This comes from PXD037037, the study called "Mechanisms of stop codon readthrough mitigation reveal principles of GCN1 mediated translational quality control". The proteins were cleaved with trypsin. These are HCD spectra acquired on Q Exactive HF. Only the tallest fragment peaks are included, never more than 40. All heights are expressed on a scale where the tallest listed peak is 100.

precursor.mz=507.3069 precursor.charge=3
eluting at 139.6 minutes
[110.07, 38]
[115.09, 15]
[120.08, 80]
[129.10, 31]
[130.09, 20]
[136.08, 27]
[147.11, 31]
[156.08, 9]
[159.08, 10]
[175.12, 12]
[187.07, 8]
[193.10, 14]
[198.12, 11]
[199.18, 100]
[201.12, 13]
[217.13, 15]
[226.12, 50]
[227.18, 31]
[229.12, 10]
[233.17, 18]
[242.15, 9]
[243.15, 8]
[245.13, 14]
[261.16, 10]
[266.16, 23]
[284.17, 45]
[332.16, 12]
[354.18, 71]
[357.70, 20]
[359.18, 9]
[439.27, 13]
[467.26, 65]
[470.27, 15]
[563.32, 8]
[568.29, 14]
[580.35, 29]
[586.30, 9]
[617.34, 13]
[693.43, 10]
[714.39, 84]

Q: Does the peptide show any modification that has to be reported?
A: None.

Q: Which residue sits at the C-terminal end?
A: K (lysine).

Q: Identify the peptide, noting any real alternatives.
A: LLPQQLIPFSVHK - very high, 99%

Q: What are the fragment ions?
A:
* 199.18 = a2
* 714.39 = y6
* 120.08 = immonium F
* 354.18 = int(PQQ)
* 467.26 = int(LPQQ)
* 226.12 = int(PQ)
* 284.17 = y2
* 110.07 = immonium H
* 227.18 = b2
* 147.11 = y1
* 129.10 = y1-H2O
* 580.35 = b5
* 266.16 = y2-H2O
* 357.70 = y6(2+)
* 130.09 = y1-NH3
* 217.13 = int(PF-CO)
* 470.27 = y4
* 568.29 = int(PFSVH)
* 245.13 = int(PF)
* 617.34 = y5
* 332.16 = int(PFS)
* 198.12 = int(PQ-CO)
* 693.43 = b6
* 242.15 = int(QL)
* 563.32 = b5-NH3

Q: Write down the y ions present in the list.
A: y1, y2, y4, y5 and y6.